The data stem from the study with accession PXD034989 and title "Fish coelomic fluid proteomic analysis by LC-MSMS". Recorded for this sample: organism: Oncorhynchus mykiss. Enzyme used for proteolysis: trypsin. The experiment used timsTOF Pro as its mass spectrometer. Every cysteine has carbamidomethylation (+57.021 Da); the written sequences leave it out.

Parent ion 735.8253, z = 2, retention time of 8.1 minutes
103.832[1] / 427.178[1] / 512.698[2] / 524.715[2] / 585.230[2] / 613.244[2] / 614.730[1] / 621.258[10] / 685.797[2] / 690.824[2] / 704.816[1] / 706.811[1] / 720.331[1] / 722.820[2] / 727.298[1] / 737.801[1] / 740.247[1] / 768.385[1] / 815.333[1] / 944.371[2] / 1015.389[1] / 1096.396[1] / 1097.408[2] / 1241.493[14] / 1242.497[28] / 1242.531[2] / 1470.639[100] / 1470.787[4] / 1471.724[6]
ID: TKPEAEETCYDK
Probability correct: 90%
Mods: only the fixed ones; Formula: C61H95N15O25S; Backbone bonds with an ion: 5 of 11; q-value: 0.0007; Order taken from the database: T1-K2, P3-E4, E7-T8, C9-K12
Interpreted peaks:
103.832[1] (?) / 427.178[1] (?) / 512.698[2] (?) / 524.715[2] (?) / 585.230[2] (y4) / 613.244[2] (?) / 614.730[1] (?) / 621.258[10] (y10++) / 685.797[2] (?) / 690.824[2] (?) / 704.816[1] (?) / 706.811[1] (?) / 720.331[1] (?) / 722.820[2] (?) / 727.298[1] (parent-NH3++) / 737.801[1] (?) / 740.247[1] (?) / 768.385[1] (?) / 815.333[1] (y6) / 944.371[2] (y7) / 1015.389[1] (y8) / 1096.396[1] (?) / 1097.408[2] (?) / 1241.493[14] (y10) / 1242.497[28] (?) / 1242.531[2] (?) / 1470.639[100] (parent) / 1470.787[4] (?) / 1471.724[6] (?)